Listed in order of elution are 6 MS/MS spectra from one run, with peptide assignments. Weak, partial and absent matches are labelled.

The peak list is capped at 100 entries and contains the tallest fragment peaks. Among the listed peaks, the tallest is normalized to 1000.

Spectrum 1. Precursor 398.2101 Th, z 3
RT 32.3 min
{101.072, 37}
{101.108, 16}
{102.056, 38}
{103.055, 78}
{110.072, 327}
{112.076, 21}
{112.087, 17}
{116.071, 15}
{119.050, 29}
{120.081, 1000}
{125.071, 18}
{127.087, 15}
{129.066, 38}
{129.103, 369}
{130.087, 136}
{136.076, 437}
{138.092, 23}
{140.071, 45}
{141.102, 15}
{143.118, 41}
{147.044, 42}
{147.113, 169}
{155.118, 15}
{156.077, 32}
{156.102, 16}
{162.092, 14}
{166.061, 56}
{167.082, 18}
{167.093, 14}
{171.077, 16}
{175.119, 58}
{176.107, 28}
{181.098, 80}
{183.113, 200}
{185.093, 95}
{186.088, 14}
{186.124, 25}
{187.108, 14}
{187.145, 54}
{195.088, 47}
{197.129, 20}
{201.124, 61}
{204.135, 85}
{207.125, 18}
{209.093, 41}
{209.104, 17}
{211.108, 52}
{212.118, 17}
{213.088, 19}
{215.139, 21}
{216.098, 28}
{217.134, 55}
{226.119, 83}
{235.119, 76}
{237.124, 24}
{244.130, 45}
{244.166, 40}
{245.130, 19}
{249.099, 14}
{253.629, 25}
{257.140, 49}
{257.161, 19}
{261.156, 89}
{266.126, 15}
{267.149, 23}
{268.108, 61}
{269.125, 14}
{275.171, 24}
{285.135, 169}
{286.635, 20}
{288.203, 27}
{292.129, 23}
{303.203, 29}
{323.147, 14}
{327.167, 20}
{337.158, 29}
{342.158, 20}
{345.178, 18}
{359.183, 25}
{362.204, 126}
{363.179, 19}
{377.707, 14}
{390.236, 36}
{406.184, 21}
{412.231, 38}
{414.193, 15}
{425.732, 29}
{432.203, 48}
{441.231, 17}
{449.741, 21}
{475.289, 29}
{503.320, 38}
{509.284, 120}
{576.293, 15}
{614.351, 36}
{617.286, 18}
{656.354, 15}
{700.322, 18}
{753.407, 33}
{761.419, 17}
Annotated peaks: 147.11 = y(1) +K | 261.16 = y(2) +N | 362.20 = y(3) +T | 475.29 = y(4) +L | 761.42 = y(7) +GQT | 449.74 = y(8)++ +H | 432.20 = b(3) +FFH | 617.29 = b(5) +GQ | 129.10 = y(1)-H2O | 130.09 = y(1)-NH3 | 244.13 = y(2)-NH3 | 345.18 = y(3)-NH3 | 441.23 = y(8)-NH3++ | 414.19 = b(3)-H2O | 700.32 = b(6)-H2O | 267.15 = a(2) | 323.15 = int. HGQ | 342.16 = int. FHG | 101.07 = Q immonium | 101.11 = K immonium | 110.07 = H immonium | 120.08 = F immonium
Match: FFHGQTLTNK
Reliability: 0.99
Mass error: +4.0 ppm
Intensity explained: 44%
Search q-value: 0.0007
Measured neutral mass: 1191.608 Da

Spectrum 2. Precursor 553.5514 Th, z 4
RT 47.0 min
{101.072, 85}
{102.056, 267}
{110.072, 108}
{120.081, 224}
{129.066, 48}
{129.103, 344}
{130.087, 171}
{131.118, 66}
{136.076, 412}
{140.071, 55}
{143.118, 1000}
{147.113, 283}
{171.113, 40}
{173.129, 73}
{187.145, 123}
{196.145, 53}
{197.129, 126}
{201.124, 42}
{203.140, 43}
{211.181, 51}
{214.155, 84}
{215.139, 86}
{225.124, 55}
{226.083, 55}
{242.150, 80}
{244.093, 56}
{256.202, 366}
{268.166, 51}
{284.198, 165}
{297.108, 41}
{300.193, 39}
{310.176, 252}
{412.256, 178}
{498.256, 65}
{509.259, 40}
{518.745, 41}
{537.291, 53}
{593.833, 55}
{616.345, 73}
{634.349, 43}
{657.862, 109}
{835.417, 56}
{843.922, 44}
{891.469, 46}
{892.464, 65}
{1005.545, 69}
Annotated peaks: 147.11 = y(1) +K | 310.18 = y(2) +Y | 537.29 = y(8)++ | 593.83 = y(9)++ +I | 657.86 = y(11)++ +GA | 843.92 = y(14)++ +ENE | 171.11 = b(1) +(+57.02)-I | 284.20 = b(2) +L | 412.26 = b(3) +Q | 129.10 = y(1)-H2O | 130.09 = y(1)-NH3 | 634.35 = y(5)-NH3 | 835.42 = y(14)-NH3++ | 891.47 = y(15)-H2O++ | 143.12 = a(1) | 256.20 = a(2) | 129.07 = int. GA | 214.16 = int. LQ-CO | 226.08 = int. EN-H2O | 242.15 = int. LQ | 244.09 = int. EN | 101.07 = Q immonium | 102.06 = E immonium | 110.07 = H immonium | 136.08 = Y immonium
Match: (+57.02)-ILQIENEGAIHREEIVYK
Reliability: 0.85
Mass error: +3.1 ppm
Intensity explained: 75%
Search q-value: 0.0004
Measured neutral mass: 2210.176 Da

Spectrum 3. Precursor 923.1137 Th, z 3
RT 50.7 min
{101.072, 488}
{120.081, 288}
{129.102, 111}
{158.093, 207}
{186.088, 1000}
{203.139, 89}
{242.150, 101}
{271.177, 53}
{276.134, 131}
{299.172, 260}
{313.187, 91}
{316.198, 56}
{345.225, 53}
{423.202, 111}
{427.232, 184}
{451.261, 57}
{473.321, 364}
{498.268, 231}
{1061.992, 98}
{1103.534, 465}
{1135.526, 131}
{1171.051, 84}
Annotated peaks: 473.32 = y(4) | 1103.53 = y(10) | 1061.99 = y(18)++ | 1135.53 = y(19)++ +F | 1171.05 = y(20)++ +A | 186.09 = b(2) +(+57.02)-AG | 299.17 = b(3) +L | 427.23 = b(4) +Q | 498.27 = b(5) +A | 129.10 = y(1)-H2O | 101.07 = a(1) | 158.09 = a(2) | 271.18 = a(3) | 242.15 = int. LQ | 276.13 = int. FQ | 313.19 = int. LQA | 423.20 = int. FFQ | 120.08 = F immonium
Match: (+57.02)-AGLQAFFQVQDC(+57.02)NKPSSEDDIRGK
Reliability: 0.40
Measured neutral mass: 2766.319 Da

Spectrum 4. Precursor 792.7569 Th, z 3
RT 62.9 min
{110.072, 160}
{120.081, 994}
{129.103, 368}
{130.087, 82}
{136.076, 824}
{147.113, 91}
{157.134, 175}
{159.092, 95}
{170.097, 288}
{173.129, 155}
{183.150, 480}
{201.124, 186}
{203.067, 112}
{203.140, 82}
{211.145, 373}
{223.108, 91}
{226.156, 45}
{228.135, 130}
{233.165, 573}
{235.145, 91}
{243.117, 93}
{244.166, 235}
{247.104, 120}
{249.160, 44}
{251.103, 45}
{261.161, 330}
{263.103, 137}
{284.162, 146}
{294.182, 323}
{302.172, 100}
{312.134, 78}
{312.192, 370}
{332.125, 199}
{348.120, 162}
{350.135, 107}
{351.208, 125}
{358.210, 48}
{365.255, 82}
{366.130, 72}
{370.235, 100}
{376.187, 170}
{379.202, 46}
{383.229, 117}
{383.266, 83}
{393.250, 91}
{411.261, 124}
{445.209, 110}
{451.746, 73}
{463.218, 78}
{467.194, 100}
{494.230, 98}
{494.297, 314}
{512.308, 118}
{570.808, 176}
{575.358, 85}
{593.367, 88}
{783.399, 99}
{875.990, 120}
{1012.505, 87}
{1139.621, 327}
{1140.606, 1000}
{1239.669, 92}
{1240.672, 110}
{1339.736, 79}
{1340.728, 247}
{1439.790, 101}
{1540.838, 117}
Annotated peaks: 147.11 = y(1) +K | 244.17 = y(2) +P | 358.21 = y(3) +N | 1140.61 = y(10) | 570.81 = y(10)++ | 1239.67 = y(11) +V | 1340.73 = y(12) +T | 1439.79 = y(13) +V | 1540.84 = y(14) +T | 875.99 = y(16)++ +PI | 261.16 = b(2) +LF | 376.19 = b(3) +D | 463.22 = b(4) +S | 129.10 = y(1)-H2O | 130.09 = y(1)-NH3 | 226.16 = y(2)-H2O | 445.21 = b(4)-H2O | 233.17 = a(2) | 173.13 = int. TV-CO | 183.15 = int. PI-CO | 201.12 = int. TV | 203.07 = int. DS | 211.15 = int. PI | 223.11 = int. SY-CO | 251.10 = int. SY | 263.10 = int. FD | 284.16 = int. TVT-H2O | 294.18 = int. PIT-H2O | 302.17 = int. TVT | 312.19 = int. PIT | 332.13 = int. FDS-H2O | 348.12 = int. DSY-H2O | 350.14 = int. FDS | 366.13 = int. DSY | 411.26 = int. PITV | 512.31 = int. PITVT | 120.08 = F immonium | 136.08 = Y immonium | 1240.67 = y(11) isotope
Match: LFDSYPITVTVPEVVSRN(+0.98)NPK
Reliability: 0.85
Next best: LFDSYPITVTVPEVVSRNN(+0.98)PK - 0.05
Mass error: +4.9 ppm
Intensity explained: 73%
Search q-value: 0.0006
Measured neutral mass: 2375.249 Da

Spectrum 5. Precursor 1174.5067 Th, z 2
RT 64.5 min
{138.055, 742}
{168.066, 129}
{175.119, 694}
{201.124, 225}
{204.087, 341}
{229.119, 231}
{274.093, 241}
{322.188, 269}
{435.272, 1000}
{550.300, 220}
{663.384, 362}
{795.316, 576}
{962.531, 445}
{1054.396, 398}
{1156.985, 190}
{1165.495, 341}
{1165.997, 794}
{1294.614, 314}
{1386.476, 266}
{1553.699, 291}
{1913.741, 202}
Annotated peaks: 175.12 = y(1) +R | 322.19 = y(2) +F | 435.27 = y(3) +L | 550.30 = y(4) +D | 663.38 = y(5) +L | 962.53 = y(8) +AVE | 1294.61 = y(11) +C(+57.02)GD | 1553.70 = y(14) +GSD | 229.12 = b(2) +EV | 795.32 = b(7) | 1054.40 = b(10) +GSD | 1386.48 = b(13) +C(+57.02)GD | 1913.74 = b(18) | 201.12 = a(2) | 1165.50 = precursor-H2O++ | 1166.00 = precursor-NH3++
Match: EVVNSEDGSDC(+57.02)GDAVELDLFR plus a sodium ion in place of a proton (+21.982 Da), site not determined
Reliability: 0.40
Measured neutral mass: 2346.999 Da

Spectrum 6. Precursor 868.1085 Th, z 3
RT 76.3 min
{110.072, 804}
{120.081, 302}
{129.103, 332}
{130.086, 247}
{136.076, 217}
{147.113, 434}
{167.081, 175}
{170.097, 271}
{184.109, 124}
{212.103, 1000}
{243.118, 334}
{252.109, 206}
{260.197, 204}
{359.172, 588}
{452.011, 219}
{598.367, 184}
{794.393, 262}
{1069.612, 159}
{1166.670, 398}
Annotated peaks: 147.11 = y(1) +K | 260.20 = y(2) +L | 1069.61 = y(9) | 1166.67 = y(10) +P | 212.10 = b(2) +PN | 359.17 = b(3) +F | 129.10 = y(1)-H2O | 130.09 = y(1)-NH3 | 184.11 = a(2) | 110.07 = H immonium | 120.08 = F immonium | 136.08 = Y immonium
Match: PNFLNC(+57.02)YVSGFHPPEIEIDLLK
Reliability: 0.90
Mass error: +3.8 ppm
Intensity explained: 74%
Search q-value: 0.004
Measured neutral mass: 2601.304 Da

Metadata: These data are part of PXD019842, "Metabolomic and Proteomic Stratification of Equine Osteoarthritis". Sample organism: Equus caballus. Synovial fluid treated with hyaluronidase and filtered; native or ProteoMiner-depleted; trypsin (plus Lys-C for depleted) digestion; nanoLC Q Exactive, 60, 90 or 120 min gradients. Sample details: material: synovial fluid; extract: ProteoMiner depleted. Proteins were digested with trypsin. Spectra were acquired on Q Exactive.